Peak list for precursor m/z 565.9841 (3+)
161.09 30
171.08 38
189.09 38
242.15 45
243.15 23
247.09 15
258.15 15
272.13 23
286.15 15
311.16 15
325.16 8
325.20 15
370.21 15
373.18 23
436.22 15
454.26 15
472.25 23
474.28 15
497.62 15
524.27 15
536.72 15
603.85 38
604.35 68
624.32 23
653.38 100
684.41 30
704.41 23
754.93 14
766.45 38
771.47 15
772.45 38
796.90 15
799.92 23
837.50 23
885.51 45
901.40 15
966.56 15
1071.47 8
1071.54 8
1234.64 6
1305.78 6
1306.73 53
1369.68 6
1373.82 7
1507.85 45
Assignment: STTTVGLAQALGAHLQK
ID confidence: 90%
Calculated monoisotopic mass: 1694.9315 Da
Cleavages seen: 6 of 16
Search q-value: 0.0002
Neutral mass: 1694.930 Da
Residues whose order the peaks leave open: S1-T2, G6-Q9, G12-K17
Labelled peaks:
161.09 30 a2+
171.08 38 b2-H2O+
189.09 38 b2+
242.15 45 internal-GLA
243.15 23 unknown
247.09 15 unknown
258.15 15 y2-NH3+
272.13 23 b3-H2O+
286.15 15 unknown
311.16 15 unknown
325.16 8 unknown
325.20 15 unknown
370.21 15 unknown
373.18 23 unknown
436.22 15 unknown
454.26 15 unknown
472.25 23 b5-H2O+
474.28 15 unknown
497.62 15 unknown
524.27 15 unknown
536.72 15 unknown
603.85 38 y12++
604.35 68 unknown
624.32 23 unknown
653.38 100 y6+
684.41 30 unknown
704.41 23 unknown
754.93 14 unknown
766.45 38 y7+
771.47 15 unknown
772.45 38 unknown
796.90 15 unknown
799.92 23 unknown
837.50 23 y8+
885.51 45 unknown
901.40 15 unknown
966.56 15 unknown
1071.47 8 unknown
1071.54 8 unknown
1234.64 6 unknown
1305.78 6 y13+
1306.73 53 unknown
1369.68 6 unknown
1373.82 7 unknown
1507.85 45 y15+

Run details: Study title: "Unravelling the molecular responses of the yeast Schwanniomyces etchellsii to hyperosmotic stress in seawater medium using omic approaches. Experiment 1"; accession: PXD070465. The sample: organism: Schwanniomyces etchellsii; strain: CECT 11406; material: yeast cells. Protein digestion was performed with trypsin. Instrument used: TripleTOF 6600+.